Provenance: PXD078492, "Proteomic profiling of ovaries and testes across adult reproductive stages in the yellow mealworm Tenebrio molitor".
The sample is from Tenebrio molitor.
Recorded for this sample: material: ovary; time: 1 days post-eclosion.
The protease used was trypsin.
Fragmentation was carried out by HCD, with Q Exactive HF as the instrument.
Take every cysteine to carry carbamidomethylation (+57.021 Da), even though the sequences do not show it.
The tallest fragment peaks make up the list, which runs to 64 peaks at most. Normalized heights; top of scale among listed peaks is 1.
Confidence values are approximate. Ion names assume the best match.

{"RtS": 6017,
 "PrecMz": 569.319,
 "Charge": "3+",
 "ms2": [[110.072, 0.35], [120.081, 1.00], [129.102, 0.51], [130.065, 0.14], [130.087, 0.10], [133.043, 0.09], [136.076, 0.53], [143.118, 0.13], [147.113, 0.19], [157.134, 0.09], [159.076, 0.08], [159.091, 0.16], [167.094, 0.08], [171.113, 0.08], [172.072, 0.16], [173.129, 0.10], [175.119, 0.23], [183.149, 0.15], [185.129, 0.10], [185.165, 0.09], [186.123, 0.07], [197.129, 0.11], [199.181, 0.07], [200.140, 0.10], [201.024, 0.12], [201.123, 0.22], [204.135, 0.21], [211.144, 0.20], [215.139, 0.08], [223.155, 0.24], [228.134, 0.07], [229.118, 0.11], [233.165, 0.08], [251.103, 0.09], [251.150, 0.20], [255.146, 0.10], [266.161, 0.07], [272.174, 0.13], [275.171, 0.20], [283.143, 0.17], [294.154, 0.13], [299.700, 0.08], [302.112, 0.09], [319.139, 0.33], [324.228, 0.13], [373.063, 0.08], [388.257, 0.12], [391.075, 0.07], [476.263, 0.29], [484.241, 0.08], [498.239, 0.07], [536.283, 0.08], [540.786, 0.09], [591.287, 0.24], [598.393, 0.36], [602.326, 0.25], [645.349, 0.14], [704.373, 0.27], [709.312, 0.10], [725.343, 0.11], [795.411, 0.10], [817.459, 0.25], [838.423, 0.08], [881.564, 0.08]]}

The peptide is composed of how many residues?
14 residues in total.

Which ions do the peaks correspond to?
- 110.072: immonium H
- 129.102: y1-H2O+
- 130.087: y1-NH3+
- 147.113: y1+
- 159.091: immonium W
- 186.123: y2-H2O+
- 204.135: y2+
- 223.155: a2+
- 251.150: b2+
- 275.171: y3+
- 299.700: y6++
- 324.228: internal IPL
- 388.257: y4+
- 498.239: b7++
- 598.393: y6+

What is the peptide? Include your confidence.
- HIWEKDWIPLIAGK (confident, 99%)